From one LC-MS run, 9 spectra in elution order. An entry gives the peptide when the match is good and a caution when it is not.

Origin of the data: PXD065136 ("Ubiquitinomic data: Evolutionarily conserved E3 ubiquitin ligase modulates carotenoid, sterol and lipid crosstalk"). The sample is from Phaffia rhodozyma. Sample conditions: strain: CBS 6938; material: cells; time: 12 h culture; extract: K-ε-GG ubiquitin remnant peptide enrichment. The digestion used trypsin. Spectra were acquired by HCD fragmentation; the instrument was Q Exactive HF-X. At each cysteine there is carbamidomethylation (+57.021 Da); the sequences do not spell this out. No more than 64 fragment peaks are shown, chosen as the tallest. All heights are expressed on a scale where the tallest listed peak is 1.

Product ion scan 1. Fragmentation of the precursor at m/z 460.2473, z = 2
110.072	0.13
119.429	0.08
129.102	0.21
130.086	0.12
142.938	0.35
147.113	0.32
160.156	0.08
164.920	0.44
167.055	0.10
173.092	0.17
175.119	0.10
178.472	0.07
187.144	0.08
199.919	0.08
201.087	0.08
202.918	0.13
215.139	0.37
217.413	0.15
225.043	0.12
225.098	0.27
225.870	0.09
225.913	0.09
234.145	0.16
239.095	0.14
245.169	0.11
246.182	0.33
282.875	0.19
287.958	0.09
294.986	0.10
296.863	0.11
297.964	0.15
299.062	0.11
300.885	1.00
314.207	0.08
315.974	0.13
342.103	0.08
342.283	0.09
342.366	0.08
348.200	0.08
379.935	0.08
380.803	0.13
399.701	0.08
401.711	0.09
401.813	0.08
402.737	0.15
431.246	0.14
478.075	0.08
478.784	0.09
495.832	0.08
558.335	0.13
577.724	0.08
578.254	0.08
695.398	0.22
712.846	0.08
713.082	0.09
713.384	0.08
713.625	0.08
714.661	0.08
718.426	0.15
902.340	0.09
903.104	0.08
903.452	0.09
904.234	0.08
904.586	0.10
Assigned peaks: y1 at 175.119; y5 at 558.335; y6 at 695.398; y6^2 at 348.200; b2 at 225.098; Imm-H at 110.072
Rank 1: SHHLQAAR - 0.30

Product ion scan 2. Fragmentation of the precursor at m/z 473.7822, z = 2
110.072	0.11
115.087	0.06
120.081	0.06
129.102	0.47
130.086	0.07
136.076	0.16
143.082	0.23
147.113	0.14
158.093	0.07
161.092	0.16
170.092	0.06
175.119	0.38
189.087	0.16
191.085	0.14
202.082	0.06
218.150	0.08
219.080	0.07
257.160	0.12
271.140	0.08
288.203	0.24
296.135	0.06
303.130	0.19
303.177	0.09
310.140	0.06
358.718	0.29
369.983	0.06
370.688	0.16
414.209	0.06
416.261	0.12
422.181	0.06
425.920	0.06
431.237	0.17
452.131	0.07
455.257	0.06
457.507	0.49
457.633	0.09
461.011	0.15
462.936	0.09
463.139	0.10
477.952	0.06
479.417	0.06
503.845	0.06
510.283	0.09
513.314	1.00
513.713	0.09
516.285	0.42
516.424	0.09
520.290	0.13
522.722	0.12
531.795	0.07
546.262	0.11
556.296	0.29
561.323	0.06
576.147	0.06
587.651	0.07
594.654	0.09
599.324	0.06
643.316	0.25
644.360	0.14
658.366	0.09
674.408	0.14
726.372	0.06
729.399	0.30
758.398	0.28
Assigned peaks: none made
Rank 1: unidentified

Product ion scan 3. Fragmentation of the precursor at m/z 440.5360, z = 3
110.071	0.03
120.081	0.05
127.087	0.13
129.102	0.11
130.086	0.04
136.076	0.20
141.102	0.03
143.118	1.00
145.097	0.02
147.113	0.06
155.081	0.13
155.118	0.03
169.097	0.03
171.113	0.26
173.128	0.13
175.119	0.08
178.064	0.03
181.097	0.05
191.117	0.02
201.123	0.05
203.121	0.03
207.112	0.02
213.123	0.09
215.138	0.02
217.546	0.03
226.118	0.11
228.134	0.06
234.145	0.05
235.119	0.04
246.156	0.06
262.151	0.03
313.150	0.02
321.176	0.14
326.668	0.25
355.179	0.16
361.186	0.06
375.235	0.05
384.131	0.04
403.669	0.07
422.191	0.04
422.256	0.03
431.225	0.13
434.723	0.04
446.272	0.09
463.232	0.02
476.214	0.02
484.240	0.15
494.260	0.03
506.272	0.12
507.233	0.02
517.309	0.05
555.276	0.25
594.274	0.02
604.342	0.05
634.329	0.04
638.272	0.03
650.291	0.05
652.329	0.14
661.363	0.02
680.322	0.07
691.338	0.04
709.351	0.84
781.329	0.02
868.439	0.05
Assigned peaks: y1 at 175.119; y4 at 506.272; y5 at 634.329; y7 at 868.439; y7^2 at 434.723; Imm-H at 110.071; Imm-Y at 136.076
Rank 1: YCQPHQPAYR - 0.55
Another precursor seems to contribute: GIGPAYSSK, 2+, precursor 440.23. Ions: y1 at 147.113; b2 at 171.113; b3 at 228.134; y2 at 234.145; y3 at 321.176; y4 at 484.240; y5 at 555.276; y6 at 652.329; y7 at 709.351

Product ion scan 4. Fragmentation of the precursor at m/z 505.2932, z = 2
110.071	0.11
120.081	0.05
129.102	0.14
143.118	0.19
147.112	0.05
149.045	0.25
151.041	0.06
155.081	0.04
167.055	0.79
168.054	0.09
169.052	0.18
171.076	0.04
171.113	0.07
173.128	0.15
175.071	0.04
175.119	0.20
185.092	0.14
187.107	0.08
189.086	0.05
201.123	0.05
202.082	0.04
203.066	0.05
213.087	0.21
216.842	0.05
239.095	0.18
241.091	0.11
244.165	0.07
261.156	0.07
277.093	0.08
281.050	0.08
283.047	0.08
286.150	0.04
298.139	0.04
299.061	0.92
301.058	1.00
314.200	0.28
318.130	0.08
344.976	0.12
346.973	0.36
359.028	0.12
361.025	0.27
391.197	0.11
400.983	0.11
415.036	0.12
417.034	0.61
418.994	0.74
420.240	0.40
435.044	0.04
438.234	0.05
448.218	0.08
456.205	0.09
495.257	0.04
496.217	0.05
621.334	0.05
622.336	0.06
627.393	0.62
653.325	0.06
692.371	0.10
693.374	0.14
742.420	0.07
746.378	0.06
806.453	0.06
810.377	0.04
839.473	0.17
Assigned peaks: y1 at 175.119; y4 at 627.393; y4^2 at 314.200; y5 at 742.420; y6 at 839.473; y6^2 at 420.240; b2 at 171.113; a2 at 143.118
Rank 1: AVPDPK(gg)IR - 0.65

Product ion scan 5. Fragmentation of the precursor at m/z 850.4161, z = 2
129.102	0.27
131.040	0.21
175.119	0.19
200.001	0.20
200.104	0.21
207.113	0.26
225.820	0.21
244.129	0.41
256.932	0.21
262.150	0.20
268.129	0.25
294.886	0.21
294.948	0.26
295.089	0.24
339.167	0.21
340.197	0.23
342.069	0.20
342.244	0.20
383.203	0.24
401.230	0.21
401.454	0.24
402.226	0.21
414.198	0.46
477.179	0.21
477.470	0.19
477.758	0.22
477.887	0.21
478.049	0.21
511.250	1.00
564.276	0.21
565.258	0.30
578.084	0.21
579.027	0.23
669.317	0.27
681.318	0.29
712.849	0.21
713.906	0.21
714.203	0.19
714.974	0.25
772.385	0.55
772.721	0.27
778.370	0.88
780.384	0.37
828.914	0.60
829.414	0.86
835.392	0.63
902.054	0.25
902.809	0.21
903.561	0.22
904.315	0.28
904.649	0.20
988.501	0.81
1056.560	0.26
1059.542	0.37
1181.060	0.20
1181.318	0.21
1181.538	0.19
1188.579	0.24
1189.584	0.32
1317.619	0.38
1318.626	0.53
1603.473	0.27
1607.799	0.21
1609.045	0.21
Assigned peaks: none made
Rank 1: unknown

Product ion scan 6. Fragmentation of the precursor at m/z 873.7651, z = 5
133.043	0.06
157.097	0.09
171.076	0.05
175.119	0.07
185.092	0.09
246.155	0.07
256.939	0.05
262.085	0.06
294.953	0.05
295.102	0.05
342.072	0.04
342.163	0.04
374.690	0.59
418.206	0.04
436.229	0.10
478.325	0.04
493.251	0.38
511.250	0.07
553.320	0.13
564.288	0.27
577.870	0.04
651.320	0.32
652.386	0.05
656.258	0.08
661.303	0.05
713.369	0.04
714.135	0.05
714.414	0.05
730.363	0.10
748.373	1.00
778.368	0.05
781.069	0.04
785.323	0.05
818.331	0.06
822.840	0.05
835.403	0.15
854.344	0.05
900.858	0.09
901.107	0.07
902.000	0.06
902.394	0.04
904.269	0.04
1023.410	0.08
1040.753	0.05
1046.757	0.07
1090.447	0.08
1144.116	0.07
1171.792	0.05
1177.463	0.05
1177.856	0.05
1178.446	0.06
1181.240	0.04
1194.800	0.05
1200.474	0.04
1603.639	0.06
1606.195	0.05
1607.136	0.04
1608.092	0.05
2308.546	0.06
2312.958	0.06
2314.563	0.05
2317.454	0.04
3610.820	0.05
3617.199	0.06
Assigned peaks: none made
Rank 1: no reliable match

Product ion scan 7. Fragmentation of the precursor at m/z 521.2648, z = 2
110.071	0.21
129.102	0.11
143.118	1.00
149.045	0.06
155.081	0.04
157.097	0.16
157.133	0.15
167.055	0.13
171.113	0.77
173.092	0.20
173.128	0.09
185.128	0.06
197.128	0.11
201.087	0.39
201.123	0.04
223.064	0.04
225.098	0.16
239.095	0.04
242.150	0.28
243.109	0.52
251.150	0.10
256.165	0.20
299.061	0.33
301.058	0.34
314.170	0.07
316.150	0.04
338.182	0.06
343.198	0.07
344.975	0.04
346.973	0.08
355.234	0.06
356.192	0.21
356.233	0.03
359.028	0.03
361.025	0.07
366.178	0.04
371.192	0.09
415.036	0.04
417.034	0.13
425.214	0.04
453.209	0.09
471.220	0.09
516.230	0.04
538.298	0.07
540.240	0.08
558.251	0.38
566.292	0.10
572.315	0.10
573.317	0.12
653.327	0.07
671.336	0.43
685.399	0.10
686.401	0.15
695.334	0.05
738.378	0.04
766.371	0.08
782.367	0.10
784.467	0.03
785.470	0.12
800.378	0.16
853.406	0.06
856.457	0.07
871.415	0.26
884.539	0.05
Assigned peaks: none made
Rank 1: no reliable match

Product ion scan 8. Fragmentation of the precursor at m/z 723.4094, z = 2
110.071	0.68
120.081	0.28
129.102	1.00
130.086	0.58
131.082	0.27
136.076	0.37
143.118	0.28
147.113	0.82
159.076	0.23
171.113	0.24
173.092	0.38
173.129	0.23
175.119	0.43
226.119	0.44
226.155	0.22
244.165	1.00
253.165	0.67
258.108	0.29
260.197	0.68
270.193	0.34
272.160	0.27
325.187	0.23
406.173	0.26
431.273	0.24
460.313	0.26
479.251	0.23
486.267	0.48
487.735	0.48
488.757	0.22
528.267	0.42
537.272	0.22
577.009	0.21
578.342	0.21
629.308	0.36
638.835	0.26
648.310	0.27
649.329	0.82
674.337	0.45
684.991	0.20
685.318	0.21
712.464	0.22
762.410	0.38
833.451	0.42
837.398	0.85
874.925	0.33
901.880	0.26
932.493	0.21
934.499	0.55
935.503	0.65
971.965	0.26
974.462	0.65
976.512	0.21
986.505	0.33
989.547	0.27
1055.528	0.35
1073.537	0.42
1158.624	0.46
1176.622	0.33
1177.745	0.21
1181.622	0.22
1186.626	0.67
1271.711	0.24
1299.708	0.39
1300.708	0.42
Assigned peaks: none made
Rank 1: none found

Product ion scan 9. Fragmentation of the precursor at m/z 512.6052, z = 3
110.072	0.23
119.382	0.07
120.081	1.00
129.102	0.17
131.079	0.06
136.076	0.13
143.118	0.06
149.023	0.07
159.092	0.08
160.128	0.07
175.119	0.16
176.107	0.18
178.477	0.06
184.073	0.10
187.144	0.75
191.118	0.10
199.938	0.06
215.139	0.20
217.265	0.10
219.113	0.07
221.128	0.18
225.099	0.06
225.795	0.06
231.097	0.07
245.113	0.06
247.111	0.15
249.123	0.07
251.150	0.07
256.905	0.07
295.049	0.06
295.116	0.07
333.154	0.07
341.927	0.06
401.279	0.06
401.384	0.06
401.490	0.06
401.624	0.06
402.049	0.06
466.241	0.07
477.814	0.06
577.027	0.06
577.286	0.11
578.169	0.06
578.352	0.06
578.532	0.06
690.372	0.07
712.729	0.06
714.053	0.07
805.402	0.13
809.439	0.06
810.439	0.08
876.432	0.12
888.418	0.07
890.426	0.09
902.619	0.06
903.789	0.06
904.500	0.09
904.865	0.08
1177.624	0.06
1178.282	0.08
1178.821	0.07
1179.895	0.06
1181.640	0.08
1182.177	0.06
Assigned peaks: y1 at 175.119; y3 at 577.286; y4 at 690.372; y5 at 805.402; y6 at 876.432; b2 at 215.139; a2 at 187.144; int. FAN at 333.154; Imm-F at 120.081
Rank 1: TIFANLADICK(gg)R - 0.90